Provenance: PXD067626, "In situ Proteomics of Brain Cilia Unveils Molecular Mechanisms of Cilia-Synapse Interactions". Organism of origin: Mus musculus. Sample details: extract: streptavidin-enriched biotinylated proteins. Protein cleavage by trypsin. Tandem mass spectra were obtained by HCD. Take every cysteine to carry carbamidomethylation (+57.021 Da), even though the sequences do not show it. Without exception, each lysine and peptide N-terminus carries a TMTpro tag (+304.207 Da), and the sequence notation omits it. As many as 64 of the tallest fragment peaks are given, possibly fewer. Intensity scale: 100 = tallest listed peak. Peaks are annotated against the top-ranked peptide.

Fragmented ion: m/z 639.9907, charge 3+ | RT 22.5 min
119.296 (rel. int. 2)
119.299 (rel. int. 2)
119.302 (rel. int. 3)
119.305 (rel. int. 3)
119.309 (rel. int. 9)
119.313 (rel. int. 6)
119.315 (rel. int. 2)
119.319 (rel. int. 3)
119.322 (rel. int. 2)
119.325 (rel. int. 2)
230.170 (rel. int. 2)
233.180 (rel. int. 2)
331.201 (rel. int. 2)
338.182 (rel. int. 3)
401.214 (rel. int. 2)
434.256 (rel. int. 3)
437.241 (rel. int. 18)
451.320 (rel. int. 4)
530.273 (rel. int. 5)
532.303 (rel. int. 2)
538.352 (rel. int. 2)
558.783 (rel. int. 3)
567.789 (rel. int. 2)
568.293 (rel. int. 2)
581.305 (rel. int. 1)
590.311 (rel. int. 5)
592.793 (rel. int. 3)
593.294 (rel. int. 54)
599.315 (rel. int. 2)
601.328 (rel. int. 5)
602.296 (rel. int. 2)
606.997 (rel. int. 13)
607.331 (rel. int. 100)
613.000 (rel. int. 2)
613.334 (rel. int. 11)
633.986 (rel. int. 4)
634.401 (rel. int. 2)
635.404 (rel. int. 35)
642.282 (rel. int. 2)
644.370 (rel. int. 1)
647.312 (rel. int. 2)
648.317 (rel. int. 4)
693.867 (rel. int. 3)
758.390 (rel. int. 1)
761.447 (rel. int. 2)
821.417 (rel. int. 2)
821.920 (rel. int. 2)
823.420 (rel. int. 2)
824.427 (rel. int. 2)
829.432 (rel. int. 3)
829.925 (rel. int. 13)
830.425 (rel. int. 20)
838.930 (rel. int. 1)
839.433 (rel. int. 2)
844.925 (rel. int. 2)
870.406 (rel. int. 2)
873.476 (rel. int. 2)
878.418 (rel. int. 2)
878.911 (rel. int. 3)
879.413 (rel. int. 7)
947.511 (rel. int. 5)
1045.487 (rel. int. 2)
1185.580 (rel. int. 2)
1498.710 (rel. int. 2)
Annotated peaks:
607.331  parent-H3PO4³⁺
593.294  b_9-H3PO4²⁺
635.404  y_3
437.241  b_5²⁺
947.511  y_7-H3PO4
530.273  b_7²⁺
633.986  parent-H2O³⁺
451.320  y_1
434.256  b_1
558.783  b_8²⁺
693.867  y_11-H3PO4²⁺
1045.487  y_7
642.282  b_9²⁺
1185.580  b_9-H3PO4
761.447  y_5-H3PO4
538.352  y_2
873.476  b_5
331.201  b_3²⁺
644.370  b_3-NH3
Shortlist:
* EARPDGEGS[+79.9663]PSK: very high
Formula: C65[13C]14H131N18[15N]4O30P
Precursor error: +0.7 ppm
Share of listed intensity explained: 60%
Bonds covered: 8 of 11
Residues whose order the peaks leave open: A2-R3, P4-D5, G6-E7